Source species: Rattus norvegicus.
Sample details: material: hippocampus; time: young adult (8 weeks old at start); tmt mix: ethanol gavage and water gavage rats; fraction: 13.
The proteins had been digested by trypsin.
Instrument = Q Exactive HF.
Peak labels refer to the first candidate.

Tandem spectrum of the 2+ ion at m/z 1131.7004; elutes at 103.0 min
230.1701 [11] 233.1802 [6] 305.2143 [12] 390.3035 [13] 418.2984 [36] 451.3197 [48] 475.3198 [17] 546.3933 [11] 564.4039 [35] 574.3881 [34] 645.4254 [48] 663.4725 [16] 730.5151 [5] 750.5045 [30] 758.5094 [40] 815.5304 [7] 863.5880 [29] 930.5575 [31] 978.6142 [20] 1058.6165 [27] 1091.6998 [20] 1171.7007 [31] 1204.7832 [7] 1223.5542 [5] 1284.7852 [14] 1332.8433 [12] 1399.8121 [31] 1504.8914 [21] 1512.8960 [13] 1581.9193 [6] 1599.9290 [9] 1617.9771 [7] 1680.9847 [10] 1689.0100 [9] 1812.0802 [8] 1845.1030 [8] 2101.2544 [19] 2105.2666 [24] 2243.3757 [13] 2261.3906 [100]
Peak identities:
  305.2143 intact tag
  390.3035 a1
  418.2984 b1
  451.3197 y1
  475.3198 b2
  546.3933 a3
  564.4039 y2
  574.3881 b3
  645.4254 b4
  663.4725 y3
  730.5151 a5
  750.5045 y4
  758.5094 b5
  815.5304 b6
  863.5880 y5
  930.5575 b7
  978.6142 y6
  1058.6165 b8
  1091.6998 y7
  1171.7007 b9
  1204.7832 y8
  1284.7852 b10
  1332.8433 y9
  1399.8121 b11
  1504.8914 y11
  1512.8960 b12
  1581.9193 b13-H2O
  1599.9290 b13
  1617.9771 y12
  1680.9847 b14-H2O
  1689.0100 y13
  1812.0802 b15
  1845.1030 y15
First choice: (+304.21)-IGVAIGDQILDLSVIK(+304.21)
Certainty: 99%
Not ruled out: nothing close
PTMs: a TMTpro tag on the N-terminus and a TMTpro tag on K16
Bond coverage: 15 of 15
From protein: Fumarylacetoacetase (Fah, P25093)
Measured neutral mass: 2261.386 Da
Residues the ladder does not order: none